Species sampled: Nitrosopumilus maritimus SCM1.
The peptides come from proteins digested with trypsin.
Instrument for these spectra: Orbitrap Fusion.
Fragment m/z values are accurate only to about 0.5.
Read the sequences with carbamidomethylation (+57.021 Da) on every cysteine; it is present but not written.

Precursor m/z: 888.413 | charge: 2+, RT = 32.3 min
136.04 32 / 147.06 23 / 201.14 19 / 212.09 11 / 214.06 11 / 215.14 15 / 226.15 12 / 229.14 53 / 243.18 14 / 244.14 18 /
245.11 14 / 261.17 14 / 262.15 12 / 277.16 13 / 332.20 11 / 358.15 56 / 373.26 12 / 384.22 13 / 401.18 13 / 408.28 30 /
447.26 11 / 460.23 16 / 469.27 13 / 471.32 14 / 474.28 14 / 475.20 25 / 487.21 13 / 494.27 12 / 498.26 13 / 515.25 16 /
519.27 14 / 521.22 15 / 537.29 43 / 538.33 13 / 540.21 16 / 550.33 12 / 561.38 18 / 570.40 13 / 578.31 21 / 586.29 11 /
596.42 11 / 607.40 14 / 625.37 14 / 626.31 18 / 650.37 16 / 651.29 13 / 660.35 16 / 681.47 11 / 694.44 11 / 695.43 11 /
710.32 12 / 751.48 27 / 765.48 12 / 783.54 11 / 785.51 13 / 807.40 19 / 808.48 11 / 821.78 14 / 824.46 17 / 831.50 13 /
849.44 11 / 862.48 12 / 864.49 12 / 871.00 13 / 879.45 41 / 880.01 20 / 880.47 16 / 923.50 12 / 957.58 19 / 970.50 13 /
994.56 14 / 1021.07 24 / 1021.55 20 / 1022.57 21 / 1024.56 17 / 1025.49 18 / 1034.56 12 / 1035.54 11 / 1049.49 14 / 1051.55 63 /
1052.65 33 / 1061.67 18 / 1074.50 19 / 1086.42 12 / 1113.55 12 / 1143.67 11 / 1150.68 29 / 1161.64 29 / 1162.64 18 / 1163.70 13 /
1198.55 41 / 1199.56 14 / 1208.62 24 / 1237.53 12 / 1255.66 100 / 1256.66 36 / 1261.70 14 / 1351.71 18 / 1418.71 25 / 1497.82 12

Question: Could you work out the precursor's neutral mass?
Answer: 1774.811 Da = 2 × (m/z − 1.00728).

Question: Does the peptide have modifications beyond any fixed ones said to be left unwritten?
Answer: No, none.

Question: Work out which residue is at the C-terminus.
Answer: Lysine, K.

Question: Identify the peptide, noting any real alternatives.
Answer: LDEYGFGDQTIEFNK [very high]

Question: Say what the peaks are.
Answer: y11 = 1255.66 | y9 = 1051.55 | b3 = 358.15 | b2 = 229.14 | y4 = 537.29 | y10 = 1198.55 | y11 isotope = 1256.66 | y9 isotope = 1052.65 | immonium Y = 136.04 | y3 = 408.28 | y6 = 751.48 | y12 = 1418.71 | y1 = 147.06 | b5 = 578.31 | a2 = 201.14 | b9 = 1025.49 | y2-NH3 = 244.14 | y5 = 650.37 | b4 = 521.22 | y2 = 261.17 | y4-H2O = 519.27 | y10 isotope = 1199.56 | y2-H2O = 243.18 | y8 = 994.56 | y4 isotope = 538.33 | a5 = 550.33 | y7-NH3 = 862.48 | y9-NH3 = 1034.56

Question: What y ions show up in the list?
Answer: y1, y2, y3, y4, y5, y6, y8, y9, y10, y11 and y12.

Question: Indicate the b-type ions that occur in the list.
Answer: b2, b3, b4, b5 and b9.

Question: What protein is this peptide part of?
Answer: methionine synthase (Nmar_1268, A9A1I5), residues 82 to 96.

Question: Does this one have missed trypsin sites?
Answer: No missed cleavages.